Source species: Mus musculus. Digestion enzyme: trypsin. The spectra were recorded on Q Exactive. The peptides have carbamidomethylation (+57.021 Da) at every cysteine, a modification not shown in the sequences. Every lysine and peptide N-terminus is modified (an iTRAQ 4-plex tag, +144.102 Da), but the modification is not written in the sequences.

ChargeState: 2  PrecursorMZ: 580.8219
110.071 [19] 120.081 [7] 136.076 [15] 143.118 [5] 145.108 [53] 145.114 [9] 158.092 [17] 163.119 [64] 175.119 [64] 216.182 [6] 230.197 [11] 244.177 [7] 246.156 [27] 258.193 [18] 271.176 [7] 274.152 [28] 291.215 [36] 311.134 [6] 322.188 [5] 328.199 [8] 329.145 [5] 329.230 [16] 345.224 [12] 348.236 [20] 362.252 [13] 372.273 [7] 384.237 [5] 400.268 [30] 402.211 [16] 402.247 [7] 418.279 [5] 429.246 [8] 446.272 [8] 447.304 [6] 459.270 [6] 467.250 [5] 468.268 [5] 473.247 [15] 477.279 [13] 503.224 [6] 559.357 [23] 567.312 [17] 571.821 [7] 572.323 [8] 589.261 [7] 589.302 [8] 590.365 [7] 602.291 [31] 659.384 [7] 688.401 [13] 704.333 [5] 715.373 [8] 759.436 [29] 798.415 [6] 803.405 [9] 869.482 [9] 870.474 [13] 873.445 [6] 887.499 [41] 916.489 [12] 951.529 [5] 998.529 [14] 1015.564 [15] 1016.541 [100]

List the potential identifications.
EQAELTGLR, secure, 99%

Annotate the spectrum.
145.108 → cleaved tag
158.092 → y1-NH3+
175.119 → y1+
246.156 → a1+
271.176 → y2-NH3+
274.152 → b1+
311.134 → int QAE-H2O
328.199 → y3-NH3+
329.145 → int QAE
345.224 → y3+
402.211 → b2+
429.246 → y4-NH3+
446.272 → y4+
473.247 → b3+
559.357 → y5+
571.821 → p-H2O++
572.323 → p-H2O++ iso1
602.291 → b4+
688.401 → y6+
715.373 → b5+
759.436 → y7+
798.415 → b6-H2O+
869.482 → y8-H2O+
870.474 → y8-NH3+
873.445 → b7+
887.499 → y8+

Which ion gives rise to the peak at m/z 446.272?
m/z 446.272 represents y4+, namely the last 4 residues (TGLR), charge 1+.

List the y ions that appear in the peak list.
y1, y3, y4, y5, y6, y7 and y8.

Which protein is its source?
Serine/threonine-protein phosphatase PGAM5, mitochondrial (Pgam5, Q8BX10), residues 125 to 133.

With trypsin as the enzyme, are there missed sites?
No missed cleavages.